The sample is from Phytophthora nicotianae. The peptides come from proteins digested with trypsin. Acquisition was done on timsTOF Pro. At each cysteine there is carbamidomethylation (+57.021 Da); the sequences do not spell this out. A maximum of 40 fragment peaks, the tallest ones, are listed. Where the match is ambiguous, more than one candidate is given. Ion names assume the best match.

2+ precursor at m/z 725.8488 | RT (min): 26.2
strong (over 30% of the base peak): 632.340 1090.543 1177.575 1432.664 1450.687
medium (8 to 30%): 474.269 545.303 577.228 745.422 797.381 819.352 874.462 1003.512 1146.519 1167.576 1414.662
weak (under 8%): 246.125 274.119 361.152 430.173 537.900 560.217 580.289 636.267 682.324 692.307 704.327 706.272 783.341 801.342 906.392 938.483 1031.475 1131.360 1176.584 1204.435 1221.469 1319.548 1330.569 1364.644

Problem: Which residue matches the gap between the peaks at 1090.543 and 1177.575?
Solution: Delta = 87.032; match: serine (S) (residue mass 87.032).

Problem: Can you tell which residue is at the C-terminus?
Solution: Arginine (R)

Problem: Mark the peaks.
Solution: a2 = 246.125; b2 = 274.119; b3 = 361.152; b4-H2O = 430.173; y4 = 474.269; y5 = 545.303; b5 = 577.228; y11-H2O^2 = 580.289; y6 = 632.340; y12^2 = 682.324; b6 = 706.272; y7 = 745.422; b7-H2O = 801.342; b7 = 819.352; y8 = 874.462; b8 = 906.392; y9 = 1003.512; y10 = 1090.543; y11 = 1177.575; precursor = 1450.687

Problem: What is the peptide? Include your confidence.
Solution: SWSSEQ(deam)LSAAVER
Match confidence: 0.99

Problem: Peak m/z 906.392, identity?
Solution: The annotation at m/z 906.392 is b8, which stands for the first 8 residues (SWSSEQLS), charge 1+.